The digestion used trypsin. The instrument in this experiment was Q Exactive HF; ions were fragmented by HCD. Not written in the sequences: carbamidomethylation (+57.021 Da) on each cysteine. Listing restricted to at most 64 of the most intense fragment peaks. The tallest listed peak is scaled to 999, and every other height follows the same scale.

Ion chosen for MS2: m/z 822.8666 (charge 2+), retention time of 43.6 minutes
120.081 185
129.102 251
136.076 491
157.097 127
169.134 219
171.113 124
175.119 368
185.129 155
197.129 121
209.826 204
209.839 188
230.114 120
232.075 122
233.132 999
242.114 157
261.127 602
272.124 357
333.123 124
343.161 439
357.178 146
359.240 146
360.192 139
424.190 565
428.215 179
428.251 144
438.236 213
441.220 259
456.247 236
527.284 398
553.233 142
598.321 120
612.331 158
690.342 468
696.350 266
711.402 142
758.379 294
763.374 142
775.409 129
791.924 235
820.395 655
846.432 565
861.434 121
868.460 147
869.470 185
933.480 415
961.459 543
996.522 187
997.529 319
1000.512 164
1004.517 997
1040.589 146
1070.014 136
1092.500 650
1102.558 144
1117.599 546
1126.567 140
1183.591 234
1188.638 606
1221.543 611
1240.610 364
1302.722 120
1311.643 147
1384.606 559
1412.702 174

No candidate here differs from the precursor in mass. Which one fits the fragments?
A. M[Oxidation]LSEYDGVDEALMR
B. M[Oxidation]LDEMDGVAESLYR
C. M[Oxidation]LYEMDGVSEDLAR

C, which is M[Oxidation]LYEMDGVSEDLAR. b and y ions matched in the spectrum: 3 for A, 3 for B and 11 for C.

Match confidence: 99%
Fragment annotation:
233.132 a2+
1092.500 y10+
1221.543 y11+
261.127 b2+
424.190 b3+
846.432 y8+
1384.606 y12+
961.459 y9+
136.076 imm(Y)
690.342 y6+
175.119 y1+
272.124 int DGV
359.240 y3+
553.233 b4+
360.192 b3-CH4SO+
197.129 b2-CH4SO+